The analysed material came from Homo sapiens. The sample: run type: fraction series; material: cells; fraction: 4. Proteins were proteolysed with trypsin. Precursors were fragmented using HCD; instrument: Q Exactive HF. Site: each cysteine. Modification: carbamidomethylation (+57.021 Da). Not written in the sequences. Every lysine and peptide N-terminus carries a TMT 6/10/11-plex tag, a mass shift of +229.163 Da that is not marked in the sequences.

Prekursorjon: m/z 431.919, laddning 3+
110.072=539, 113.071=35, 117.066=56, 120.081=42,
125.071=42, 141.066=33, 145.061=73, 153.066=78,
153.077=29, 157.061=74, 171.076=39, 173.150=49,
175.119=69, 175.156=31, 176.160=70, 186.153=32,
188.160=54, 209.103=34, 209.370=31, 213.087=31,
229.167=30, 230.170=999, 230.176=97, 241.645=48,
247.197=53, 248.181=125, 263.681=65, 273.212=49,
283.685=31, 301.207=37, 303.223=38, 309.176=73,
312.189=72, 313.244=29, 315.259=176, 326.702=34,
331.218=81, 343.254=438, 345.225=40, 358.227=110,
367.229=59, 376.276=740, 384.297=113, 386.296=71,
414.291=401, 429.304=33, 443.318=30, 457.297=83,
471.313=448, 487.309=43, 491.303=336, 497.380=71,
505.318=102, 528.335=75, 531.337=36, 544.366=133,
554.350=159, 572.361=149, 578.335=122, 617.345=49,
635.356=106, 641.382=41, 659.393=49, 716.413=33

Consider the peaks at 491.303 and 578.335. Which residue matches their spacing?
The gap amounts to 87.032; the matching residue is serine (S) at residue mass 87.032.

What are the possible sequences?
- LAGTSGSDK (prob. 99%)

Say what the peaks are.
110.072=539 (?), 113.071=35 (?), 117.066=56 (internal SG-CO), 120.081=42 (?),
125.071=42 (?), 141.066=33 (?), 145.061=73 (internal SG), 153.066=78 (?),
153.077=29 (?), 157.061=74 (?), 171.076=39 (?), 173.150=49 (?),
175.119=69 (?), 175.156=31 (?), 176.160=70 (?), 186.153=32 (?),
188.160=54 (?), 209.103=34 (?), 209.370=31 (?), 213.087=31 (?),
229.167=30 (?), 230.170=999 (cleaved tag), 230.176=97 (?), 241.645=48 (?),
247.197=53 (?), 248.181=125 (?), 263.681=65 (?), 273.212=49 (?),
283.685=31 (?), 301.207=37 (?), 303.223=38 (?), 309.176=73 (y4-H2O++),
312.189=72 (?), 313.244=29 (?), 315.259=176 (a1), 326.702=34 (?),
331.218=81 (?), 343.254=438 (b1), 345.225=40 (?), 358.227=110 (?),
367.229=59 (?), 376.276=740 (y1), 384.297=113 (?), 386.296=71 (a2),
414.291=401 (b2), 429.304=33 (?), 443.318=30 (a3), 457.297=83 (?),
471.313=448 (b3), 487.309=43 (?), 491.303=336 (y2), 497.380=71 (?),
505.318=102 (?), 528.335=75 (?), 531.337=36 (?), 544.366=133 (a4),
554.350=159 (b4-H2O), 572.361=149 (b4), 578.335=122 (y3), 617.345=49 (y4-H2O),
635.356=106 (y4), 641.382=41 (b5-H2O), 659.393=49 (b5), 716.413=33 (b6)

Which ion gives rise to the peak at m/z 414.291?
You are looking at b2 at m/z 414.291, which corresponds to the first 2 residues (LA), charge 1+.

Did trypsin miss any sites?
It has none.

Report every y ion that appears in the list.
y1, y2, y3 and y4.

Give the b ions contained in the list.
b1, b2, b3, b4, b5 and b6.